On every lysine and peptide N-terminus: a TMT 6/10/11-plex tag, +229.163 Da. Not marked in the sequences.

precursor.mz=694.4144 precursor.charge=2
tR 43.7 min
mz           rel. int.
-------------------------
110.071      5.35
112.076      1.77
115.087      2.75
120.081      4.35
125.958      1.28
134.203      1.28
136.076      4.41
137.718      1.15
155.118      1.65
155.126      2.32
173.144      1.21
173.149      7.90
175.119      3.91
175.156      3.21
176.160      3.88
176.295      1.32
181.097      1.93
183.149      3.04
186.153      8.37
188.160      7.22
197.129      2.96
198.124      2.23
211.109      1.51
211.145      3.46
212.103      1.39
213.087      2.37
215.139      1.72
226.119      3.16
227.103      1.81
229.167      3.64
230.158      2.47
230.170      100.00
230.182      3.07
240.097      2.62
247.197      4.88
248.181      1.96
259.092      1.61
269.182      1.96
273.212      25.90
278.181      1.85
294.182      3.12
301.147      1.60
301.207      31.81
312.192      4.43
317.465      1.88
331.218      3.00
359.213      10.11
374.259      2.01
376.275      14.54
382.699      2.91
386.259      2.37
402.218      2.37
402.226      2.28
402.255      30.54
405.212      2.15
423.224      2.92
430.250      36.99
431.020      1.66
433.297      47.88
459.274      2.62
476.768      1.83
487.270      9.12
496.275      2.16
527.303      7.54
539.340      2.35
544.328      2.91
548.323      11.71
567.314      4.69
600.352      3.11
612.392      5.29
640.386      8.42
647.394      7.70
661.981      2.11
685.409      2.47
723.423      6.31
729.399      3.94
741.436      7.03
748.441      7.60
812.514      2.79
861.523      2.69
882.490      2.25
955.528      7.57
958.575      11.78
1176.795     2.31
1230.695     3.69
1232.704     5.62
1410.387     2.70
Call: AEPLTVDGK
Certainty: confident
Alternatives: none found
Modified residues: only the fixed ones
Chemical formula: C56[13C]8H108N12[15N]2O19
Calculated mass: 1386.8124 Da
Matched intensity: 68%
Bond coverage: 8 of 8
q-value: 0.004
Taxon: Pisum sativum
Precursor neutral mass: 1386.814 Da
Termini: one end was not made by the enzyme
Residues whose order the peaks leave open: none
Interpreted peaks: y(1) (376.275); y(2) (433.297); y(3) (548.323); y(4) (647.394); y(5) (748.441); y(6) (861.523); y(7) (958.575); b(1) (301.207); b(2) (430.250); b(3) (527.303); b(4) (640.386); b(5) (741.436); b(7) (955.528); b(5)-H2O (723.423); a(1) (273.212); a(2) (402.255); a(4) (612.392); precursor-H2O²⁺ (685.409); int PL-CO (183.149); int LT-H2O (197.129); int PL (211.145); int LT (215.139); int EP (227.103); int PLT-H2O (294.182); int PLT (312.192); tag ion (230.170)

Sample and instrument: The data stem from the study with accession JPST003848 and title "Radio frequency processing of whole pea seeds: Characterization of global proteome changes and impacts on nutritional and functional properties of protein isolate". This one is from Lathyrus oleraceus subsp. oleraceus. Sample conditions: material: seed protein isolate. Digestion was done with trypsin. The fragmentation method was HCD, and the measurements were made on Q Exactive.